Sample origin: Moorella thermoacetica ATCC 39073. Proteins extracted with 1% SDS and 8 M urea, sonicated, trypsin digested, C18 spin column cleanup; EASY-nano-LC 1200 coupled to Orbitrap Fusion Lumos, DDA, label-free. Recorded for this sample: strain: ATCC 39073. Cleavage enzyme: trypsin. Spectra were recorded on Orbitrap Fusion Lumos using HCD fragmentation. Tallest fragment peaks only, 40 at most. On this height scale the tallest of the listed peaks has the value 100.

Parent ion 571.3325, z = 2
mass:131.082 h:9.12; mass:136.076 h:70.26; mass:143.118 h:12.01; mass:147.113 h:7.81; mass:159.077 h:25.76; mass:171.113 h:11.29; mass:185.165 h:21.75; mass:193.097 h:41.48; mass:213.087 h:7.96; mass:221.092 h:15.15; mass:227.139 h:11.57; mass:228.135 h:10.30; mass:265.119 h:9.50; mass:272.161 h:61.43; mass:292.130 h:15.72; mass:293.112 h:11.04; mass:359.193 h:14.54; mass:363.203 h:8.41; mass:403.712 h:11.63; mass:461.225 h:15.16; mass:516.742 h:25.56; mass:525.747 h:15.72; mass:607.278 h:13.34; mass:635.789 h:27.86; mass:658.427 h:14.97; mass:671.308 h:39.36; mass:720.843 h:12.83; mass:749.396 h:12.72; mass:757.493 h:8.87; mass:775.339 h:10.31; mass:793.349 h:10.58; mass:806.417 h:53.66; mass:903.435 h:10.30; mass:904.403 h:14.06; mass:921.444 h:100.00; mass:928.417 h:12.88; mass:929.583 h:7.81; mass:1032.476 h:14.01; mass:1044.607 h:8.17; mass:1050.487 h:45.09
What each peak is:
y6 658.427
y7 +V 757.493
y9 +AT 929.583
y10 +D 1044.607
b2 +PD 213.087
Shortlist: {"PDATVIVATVR": "70%"}
Neutral mass: 1140.650 Da